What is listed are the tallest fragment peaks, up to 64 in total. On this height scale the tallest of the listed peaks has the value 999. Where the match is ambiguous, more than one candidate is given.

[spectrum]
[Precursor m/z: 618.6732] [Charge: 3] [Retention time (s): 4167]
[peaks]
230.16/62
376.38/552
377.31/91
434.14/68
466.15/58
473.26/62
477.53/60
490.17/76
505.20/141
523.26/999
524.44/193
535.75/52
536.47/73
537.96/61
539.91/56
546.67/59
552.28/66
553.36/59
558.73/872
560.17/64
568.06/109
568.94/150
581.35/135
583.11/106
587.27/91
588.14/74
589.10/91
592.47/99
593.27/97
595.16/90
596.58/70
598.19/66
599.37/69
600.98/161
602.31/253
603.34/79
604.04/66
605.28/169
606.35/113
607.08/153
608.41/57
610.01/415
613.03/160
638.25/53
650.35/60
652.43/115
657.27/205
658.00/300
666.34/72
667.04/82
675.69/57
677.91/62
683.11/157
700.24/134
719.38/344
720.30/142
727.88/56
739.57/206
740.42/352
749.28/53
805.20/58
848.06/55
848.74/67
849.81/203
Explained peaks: {"376.38": "y1+", "523.26": "y2+", "652.43": "y3+", "739.57": "y4+", "719.38": "b4+", "558.73": "b8++", "602.31": "b9++", "666.34": "b10++", "613.03": "precursor-H2O+++", "377.31": "y1+ 13C", "524.44": "y2+ 13C", "720.30": "b4+ 13C"}
Sequence: (+229.16)-NDFIPDLASEFK(+229.16) (prob. 99%)
PTMs: a TMT 6/10/11-plex tag on the N-terminus and a TMT 6/10/11-plex tag on K12 | Theoretical neutral mass: 1852.9977 Da | Precursor mass error: +0.1 ppm | Intensity explained: 42% | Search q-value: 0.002 | Protein: Centrosomal P4.1-associated protein (CPAP, Q9HC77) | Measured neutral mass: 1852.998 Da | Order taken from the database: N1-I4, P5-A8

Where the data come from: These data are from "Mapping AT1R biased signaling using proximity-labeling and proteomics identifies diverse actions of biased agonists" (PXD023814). Sample species: Homo sapiens. Conditions of this sample: material: cells (streptavidin-enriched proximity-labeled proteins); genotype: doxycycline-inducible AT1R-APEX overexpression; extract: biotin-streptavidin enrichment; method: TMT multiplexed labeling, Orbitrap. For digestion, trypsin was used. The fragments were produced by CID. Fragment tolerance: 0.5 m/z.